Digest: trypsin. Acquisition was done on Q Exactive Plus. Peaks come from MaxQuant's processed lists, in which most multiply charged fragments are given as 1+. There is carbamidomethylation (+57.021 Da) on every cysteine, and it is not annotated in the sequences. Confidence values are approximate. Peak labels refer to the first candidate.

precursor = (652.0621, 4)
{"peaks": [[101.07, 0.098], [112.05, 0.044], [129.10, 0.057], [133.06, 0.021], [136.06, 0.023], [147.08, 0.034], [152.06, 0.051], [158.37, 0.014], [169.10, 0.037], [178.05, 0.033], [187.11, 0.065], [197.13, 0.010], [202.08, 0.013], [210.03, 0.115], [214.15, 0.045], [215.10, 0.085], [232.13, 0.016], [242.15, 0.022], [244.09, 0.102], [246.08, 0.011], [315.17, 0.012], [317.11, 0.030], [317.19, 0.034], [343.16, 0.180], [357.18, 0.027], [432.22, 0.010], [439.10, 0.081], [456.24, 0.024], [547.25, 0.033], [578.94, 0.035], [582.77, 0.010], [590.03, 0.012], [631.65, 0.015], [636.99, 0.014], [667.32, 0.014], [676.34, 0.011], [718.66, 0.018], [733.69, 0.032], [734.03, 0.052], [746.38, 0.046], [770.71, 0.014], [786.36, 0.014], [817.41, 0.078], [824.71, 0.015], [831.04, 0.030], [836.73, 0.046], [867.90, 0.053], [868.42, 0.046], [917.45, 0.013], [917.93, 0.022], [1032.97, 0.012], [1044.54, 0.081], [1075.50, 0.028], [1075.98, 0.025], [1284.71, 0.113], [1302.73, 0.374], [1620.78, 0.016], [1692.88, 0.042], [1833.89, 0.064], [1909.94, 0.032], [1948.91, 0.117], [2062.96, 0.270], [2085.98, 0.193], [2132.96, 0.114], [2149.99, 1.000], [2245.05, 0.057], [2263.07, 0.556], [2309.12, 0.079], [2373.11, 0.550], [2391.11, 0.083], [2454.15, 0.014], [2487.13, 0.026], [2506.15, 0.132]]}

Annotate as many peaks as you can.
317.19 y3, 432.22 y4, 547.25 y5, 746.38 y7, 817.41 y8, 1044.54 y10, 1620.78 y15, 867.90 y16²⁺, 578.94 y16³⁺, 1833.89 y17, 917.45 y17²⁺, 1948.91 y18, 2062.96 y19, 2149.99 y20, 1075.50 y20²⁺, 2263.07 y21, 2391.11 y22, 2506.15 y23, 215.10 b2, 343.16 b3, 456.24 b4, 2085.98 y20-CH4SO, 2132.96 y20-NH3, 2245.05 y21-H2O, 2373.11 y22-H2O, 187.11 a2, 315.17 a3, 202.08 internal SN, 214.15 internal QL-CO, 242.15 internal QL, 244.09 internal DQ, 317.11 internal SND, 357.18 internal DQL, 101.07 immonium Q

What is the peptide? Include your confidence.
VDQLSNDVNAM[+15.9949]RSDVQAAKDDAAR, 99%

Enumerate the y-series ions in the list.
y3, y4, y5, y7, y8, y10, y15, y16, y17, y18, y19, y20, y21, y22 and y23.